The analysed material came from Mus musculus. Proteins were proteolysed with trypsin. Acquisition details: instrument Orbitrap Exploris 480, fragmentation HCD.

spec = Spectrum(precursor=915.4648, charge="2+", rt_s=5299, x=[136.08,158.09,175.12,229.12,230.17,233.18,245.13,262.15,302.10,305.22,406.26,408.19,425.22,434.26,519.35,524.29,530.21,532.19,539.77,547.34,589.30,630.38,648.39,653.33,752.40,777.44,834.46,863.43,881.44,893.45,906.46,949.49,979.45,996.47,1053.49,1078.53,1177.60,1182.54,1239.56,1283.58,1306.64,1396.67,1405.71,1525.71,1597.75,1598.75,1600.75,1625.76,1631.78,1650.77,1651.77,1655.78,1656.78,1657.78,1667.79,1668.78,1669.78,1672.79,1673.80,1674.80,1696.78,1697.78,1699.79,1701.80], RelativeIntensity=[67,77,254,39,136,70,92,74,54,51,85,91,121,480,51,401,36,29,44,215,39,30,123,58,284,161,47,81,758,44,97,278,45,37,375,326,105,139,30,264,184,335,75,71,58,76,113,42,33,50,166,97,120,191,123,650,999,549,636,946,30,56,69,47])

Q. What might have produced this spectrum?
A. {"[TMTpro]-EITEGDEVEVYSR": 0.99}

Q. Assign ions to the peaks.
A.
136.08,imm Y
158.09,y1-NH3
175.12,y1
229.12,internal EV
245.13,y2-NH3
262.15,y2
302.10,internal EGD
305.22,intact tag
406.26,a1
408.19,y3-NH3
425.22,y3
434.26,b1
519.35,a2
524.29,y4
547.34,b2
630.38,b3-H2O
648.39,b3
653.33,y5
752.40,y6
777.44,b4
834.46,b5
863.43,y7-H2O
881.44,y7
906.46,prec-H2O++
949.49,b6
979.45,y8-NH3
996.47,y8
1053.49,y9
1078.53,b7
1177.60,b8
1182.54,y10
1283.58,y11
1306.64,b9
1396.67,y12
1405.71,b10

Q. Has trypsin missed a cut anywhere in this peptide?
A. No, none.

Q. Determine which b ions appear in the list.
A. b1, b2, b3, b4, b5, b6, b7, b8, b9 and b10.

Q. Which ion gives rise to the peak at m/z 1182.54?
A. m/z 1182.54 is labelled y10, which refers to the last 10 residues (EGDEVEVYSR), charge 1+.

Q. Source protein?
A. RNA-binding protein FXR2 (Fxr2, Q9WVR4), residues 68 to 80.